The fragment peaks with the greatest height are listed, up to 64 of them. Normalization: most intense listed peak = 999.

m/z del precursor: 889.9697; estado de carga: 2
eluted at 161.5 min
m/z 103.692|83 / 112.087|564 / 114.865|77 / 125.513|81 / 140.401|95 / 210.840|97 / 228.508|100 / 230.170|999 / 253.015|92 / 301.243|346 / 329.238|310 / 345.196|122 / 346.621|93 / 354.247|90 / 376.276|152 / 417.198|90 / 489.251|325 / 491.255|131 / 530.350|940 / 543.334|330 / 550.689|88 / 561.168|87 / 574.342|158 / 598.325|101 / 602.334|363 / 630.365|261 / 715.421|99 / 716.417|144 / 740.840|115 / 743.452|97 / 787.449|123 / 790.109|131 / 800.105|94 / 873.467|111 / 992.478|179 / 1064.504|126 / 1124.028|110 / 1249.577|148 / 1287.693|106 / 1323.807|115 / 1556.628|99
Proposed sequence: (+229.16)-DGSLIC(+45.99)QAGEPGK(+229.16)
ID confidence: fairly high, 90%
PTMs: a TMT 6/10/11-plex tag on the N-terminus, methylthio (MMTS) blocking on C6 and a TMT 6/10/11-plex tag on K13
Elemental formula: C69[13C]8H129N17[15N]2O24S2
Mass error: +7.9 ppm
Share of listed intensity explained: 49%
Bond coverage: 8 of 12
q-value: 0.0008
Protein match: Myomesin 2 (MYOM2, G1T4T6)
Residues: 195-207
Protein's organism: Oryctolagus cuniculus
Precursor neutral mass: 1777.925 Da
Residues the ladder does not order: G2-S3, C6-Q7, G9-E10, P11-G12
Identified fragments:
230.170 → whole tag
345.196 → b1
376.276 → y1
489.251 → b3
530.350 → y3
574.342 → a4
602.334 → b4
715.421 → b5
716.417 → y5
787.449 → y6
992.478 → b7
1064.504 → y8
1249.577 → b10

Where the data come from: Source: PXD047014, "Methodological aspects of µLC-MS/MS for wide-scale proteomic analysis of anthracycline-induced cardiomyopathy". This sample is of Oryctolagus cuniculus origin. Conditions of this sample: strain: New Zealand White; material: left ventricular myocardium; tmt channels: daunorubicin-treated and saline control, 3 animals each. Digested with trypsin. MS/MS on Q Exactive, fragmentation by HCD.